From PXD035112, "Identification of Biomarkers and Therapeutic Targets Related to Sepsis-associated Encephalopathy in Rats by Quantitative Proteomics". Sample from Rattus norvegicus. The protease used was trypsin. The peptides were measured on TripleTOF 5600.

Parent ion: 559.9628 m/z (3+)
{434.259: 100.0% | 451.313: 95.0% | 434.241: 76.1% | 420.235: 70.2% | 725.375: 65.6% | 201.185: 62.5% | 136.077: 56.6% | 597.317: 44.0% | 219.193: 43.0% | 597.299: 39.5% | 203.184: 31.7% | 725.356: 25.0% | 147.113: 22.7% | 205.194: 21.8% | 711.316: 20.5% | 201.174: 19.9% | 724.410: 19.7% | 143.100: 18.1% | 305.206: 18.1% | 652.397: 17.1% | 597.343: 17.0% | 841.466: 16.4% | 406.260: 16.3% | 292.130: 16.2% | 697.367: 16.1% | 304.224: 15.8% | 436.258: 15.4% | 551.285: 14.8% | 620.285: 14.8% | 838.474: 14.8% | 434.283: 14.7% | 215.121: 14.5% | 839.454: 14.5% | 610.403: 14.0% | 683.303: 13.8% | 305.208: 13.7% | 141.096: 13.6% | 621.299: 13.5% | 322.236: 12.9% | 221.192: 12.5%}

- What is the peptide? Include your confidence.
  (itraq8)-DMC(cam)LSDSNK(itraq8)
Posterior probability: 0.95

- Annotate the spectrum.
  b(1) 420.235 | y(1) 451.313 | b(2) 551.285 | y(8)-NH3²⁺ 621.299 | y(3) 652.397 | b(3) 711.316

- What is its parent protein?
  Synaptic vesicle glycoprotein 2A (Sv2a, Q02563), residues 196 to 204.